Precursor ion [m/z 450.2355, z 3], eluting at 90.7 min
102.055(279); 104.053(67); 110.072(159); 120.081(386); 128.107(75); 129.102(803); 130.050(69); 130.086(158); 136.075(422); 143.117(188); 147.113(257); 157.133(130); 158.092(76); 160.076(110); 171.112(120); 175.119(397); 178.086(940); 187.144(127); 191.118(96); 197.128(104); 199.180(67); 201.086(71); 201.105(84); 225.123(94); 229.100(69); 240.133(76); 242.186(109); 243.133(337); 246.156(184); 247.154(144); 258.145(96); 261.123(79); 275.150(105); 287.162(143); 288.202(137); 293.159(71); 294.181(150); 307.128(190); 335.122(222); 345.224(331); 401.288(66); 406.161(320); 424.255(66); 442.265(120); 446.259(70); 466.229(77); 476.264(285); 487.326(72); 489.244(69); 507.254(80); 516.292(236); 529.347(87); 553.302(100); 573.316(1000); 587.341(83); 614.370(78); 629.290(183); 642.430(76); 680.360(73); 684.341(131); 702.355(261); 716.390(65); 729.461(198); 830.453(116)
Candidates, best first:
* (+42.01)-YEALKEPMVAR (0.90)
Mods: acetylation on the N-terminus | Calculated mass: 1347.6857 Da | Precursor error: -0.7 ppm | Cleavages seen: 9 of 10 | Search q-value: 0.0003 | Source protein: Spectrin alpha chain, non-erythrocytic 1 (Sptan1, P16546) | Stretches of unproven order: Y1-E2
Annotated peaks: immonium E (102.055) | immonium M (104.053) | immonium Y (136.075) | internal-VA-CO (143.117) | y1-NH3 (158.092) | internal-VA (171.112) | y1 (175.119) | a1 (178.086) | internal-EA (201.086) | internal-PM-CO (201.105) | internal-PM (229.100) | internal-KE-H2O (240.133) | internal-LK (242.186) | y2 (246.156) | internal-KE (258.145) | y5^2+ (287.162) | a2 (307.128) | b2 (335.122) | y3 (345.224) | b3 (406.161) | internal-EALK (442.265) | y4 (476.264) | y5 (573.316) | y6 (702.355) | y7 (830.453)

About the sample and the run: Source species: Mus musculus. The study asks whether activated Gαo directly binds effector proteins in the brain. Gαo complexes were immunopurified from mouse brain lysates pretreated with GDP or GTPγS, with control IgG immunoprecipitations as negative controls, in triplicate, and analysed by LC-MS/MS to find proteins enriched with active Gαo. Conditions of this sample: material: whole brain lysate immunoprecipitate; treatment: anti-Gαo IP, GTPγS; dose: 100 µM nucleotide; extract: gel plug in-gel tryptic digest. Proteolytic enzyme: trypsin. Spectra were acquired by HCD fragmentation; the instrument was Q Exactive Plus.